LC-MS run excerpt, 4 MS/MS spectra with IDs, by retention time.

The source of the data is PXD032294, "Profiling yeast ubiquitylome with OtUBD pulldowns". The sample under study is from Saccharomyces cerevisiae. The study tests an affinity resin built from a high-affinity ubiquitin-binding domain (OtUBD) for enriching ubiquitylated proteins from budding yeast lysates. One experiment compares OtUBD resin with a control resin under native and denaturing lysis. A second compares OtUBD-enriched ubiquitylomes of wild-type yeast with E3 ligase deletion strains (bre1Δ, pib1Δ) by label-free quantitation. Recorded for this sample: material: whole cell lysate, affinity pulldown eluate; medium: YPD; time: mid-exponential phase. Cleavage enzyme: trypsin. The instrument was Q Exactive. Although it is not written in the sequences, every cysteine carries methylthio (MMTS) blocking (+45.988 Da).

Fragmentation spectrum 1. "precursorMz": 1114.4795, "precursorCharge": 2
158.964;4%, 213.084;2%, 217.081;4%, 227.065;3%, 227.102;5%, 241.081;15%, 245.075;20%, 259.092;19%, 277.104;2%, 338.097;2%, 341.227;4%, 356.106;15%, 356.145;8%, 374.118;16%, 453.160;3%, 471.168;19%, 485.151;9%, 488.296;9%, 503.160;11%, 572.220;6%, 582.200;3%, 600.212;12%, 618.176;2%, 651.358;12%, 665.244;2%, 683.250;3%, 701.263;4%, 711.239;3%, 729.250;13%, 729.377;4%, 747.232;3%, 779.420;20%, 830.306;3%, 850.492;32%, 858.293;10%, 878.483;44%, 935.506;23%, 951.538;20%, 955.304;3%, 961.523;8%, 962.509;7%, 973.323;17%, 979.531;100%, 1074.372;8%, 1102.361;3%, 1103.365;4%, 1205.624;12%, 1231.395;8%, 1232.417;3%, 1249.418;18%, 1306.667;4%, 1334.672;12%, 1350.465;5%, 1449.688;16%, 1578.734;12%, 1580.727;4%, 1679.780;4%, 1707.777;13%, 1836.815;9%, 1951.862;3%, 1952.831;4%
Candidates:
1) RLAFYQVTPEEDEEEDEE: confident
Monoisotopic mass: 2226.9441 Da; Backbone bonds with an ion: 13 of 17; Measured neutral mass: 2226.944 Da; Residues whose order the peaks leave open: R1-A3, P9-E10
Peak annotations:
979.531 → b8
878.483 → b7
850.492 → a7
245.075 → int ED
779.420 → b6
951.538 → a8
259.092 → y2-H2O
471.168 → int PEED
1249.418 → y10
1449.688 → b12
374.118 → y3-H2O
729.250 → int PEEDEE
1707.777 → b14
1205.624 → b10
1578.734 → b13
651.358 → b5
1334.672 → b11
600.212 → int PEEDE
503.160 → y4-H2O
1836.815 → b15
488.296 → b4
356.145 → int PEE
1231.395 → y10-H2O
961.523 → b8-H2O
962.509 → b8-NH3
1350.465 → y11
227.102 → int PE
217.081 → int ED-CO
341.227 → b3
1679.780 → a14
1306.667 → a11
1951.862 → b16
227.065 → int ED-H2O
277.104 → y2

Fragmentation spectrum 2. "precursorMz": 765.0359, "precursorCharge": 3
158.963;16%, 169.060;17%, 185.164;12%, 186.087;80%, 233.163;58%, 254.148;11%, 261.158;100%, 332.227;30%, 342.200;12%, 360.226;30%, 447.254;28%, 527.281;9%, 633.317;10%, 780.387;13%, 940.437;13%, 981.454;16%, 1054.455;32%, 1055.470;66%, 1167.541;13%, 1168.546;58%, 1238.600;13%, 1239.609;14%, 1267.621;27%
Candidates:
1) GQLDLINDGEGSLSNFADN(deam)GKK: probable
Monoisotopic mass: 2292.0870 Da; Backbone bonds with an ion: 8 of 21; Measured neutral mass: 2292.086 Da; Residues whose order the peaks leave open: G1-Q2, L3-L5, I6-E10, G11-L13, S14-N15, A17-D18, G20-K22
Peak annotations:
186.087 → b2
332.227 → y3
447.254 → y4
169.060 → b2-NH3
981.454 → y9
1239.609 → y12 isotope
780.387 → y7
1238.600 → y12
342.200 → int LDL
633.317 → y6
527.281 → b5

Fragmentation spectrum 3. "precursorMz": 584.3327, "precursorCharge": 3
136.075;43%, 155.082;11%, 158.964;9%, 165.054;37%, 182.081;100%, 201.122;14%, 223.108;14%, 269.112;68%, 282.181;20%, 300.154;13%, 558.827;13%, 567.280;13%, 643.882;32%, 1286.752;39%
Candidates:
1) ELGIHTRPVLLGPVSY: probable
Monoisotopic mass: 1749.9778 Da; Backbone bonds with an ion: 5 of 15; Measured neutral mass: 1749.976 Da; Residues whose order the peaks leave open: E1-G3, I4-L10, L11-G12, P13-V14
Peak annotations:
182.081 → y1
269.112 → y2
136.075 → Imm-Y
1286.752 → b12
643.882 → b12++
300.154 → b3
558.827 → b10++
155.082 → int GP

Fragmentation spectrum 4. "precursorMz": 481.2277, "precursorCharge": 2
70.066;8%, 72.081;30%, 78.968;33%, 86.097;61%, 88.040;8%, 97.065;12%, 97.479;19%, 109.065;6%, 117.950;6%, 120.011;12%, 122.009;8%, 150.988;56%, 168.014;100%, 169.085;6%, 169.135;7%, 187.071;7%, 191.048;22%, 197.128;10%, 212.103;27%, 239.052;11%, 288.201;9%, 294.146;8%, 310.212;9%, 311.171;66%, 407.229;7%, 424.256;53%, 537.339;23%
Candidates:
1) NPVILADAC: confident
Monoisotopic mass: 960.4409 Da; Backbone bonds with an ion: 6 of 8; Measured neutral mass: 960.441 Da; Residues whose order the peaks leave open: N1-P2, A6-D7
Peak annotations:
168.014 → y1
311.171 → b3
86.097 → Imm-L/I
424.256 → b4
72.081 → Imm-V
212.103 → b2
537.339 → b5
239.052 → y2
197.128 → int PV
310.212 → int PVI
70.066 → Imm-P
88.040 → Imm-D
294.146 → b3-NH3
187.071 → int AD
407.229 → b4-NH3
169.135 → int PV-CO